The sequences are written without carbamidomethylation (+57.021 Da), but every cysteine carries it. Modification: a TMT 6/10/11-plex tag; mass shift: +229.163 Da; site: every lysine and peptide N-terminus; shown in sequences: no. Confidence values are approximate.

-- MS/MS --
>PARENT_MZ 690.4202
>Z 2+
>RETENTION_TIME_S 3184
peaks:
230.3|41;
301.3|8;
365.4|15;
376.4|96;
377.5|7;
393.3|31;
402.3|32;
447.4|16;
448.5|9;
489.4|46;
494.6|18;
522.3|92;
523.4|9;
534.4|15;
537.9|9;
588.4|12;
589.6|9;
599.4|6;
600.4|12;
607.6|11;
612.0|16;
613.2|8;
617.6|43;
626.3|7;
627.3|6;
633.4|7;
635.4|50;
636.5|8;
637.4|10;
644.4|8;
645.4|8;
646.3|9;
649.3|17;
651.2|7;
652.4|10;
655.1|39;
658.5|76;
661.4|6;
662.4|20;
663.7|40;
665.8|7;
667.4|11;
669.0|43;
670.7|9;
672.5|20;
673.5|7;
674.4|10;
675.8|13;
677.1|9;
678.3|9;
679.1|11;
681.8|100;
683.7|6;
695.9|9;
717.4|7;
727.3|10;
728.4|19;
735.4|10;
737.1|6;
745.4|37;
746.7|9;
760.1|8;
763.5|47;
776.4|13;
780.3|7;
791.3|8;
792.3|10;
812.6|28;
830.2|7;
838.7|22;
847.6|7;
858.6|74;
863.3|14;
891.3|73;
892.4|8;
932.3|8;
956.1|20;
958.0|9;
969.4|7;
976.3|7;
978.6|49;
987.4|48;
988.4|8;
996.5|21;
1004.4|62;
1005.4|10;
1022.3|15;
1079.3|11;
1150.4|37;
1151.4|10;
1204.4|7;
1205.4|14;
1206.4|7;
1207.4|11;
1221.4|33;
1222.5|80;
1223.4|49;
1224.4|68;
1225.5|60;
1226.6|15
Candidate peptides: {"YELQQIK": "80%", "YEIQQLK": "20%"}
Observed mass: 1378.826 Da
Fragment matches for the first candidate: {"y1": 376.4, "y2": 489.4, "y3": 617.6, "y4": 745.4, "y5": 858.6, "y6": 987.4, "b1": 393.3, "b2": 522.3, "b3": 635.4, "b4": 763.5, "b5": 891.3, "b6": 1004.4, "y3-H2O": 599.4, "y3-NH3": 600.4, "a1": 365.4, "precursor-H2O²⁺": 681.8, "y1 M+1": 377.5, "b2 M+1": 523.4, "b3 M+1": 636.5, "b5 M+1": 892.4, "y6 M+1": 988.4, "b6 M+1": 1005.4}

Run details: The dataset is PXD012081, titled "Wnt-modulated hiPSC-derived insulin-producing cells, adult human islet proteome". The sample was prepared from Homo sapiens. Sample conditions: run type: fraction series; material: hiPSC-derived pancreatic endocrine cells and adult pancreatic islets (mixed in TMT pool); extract: basic pH reversed-phase peptide fraction. Proteins were proteolysed with trypsin. Data were collected with CID fragmentation on Orbitrap Fusion. Fragment tolerance: 0.5 m/z.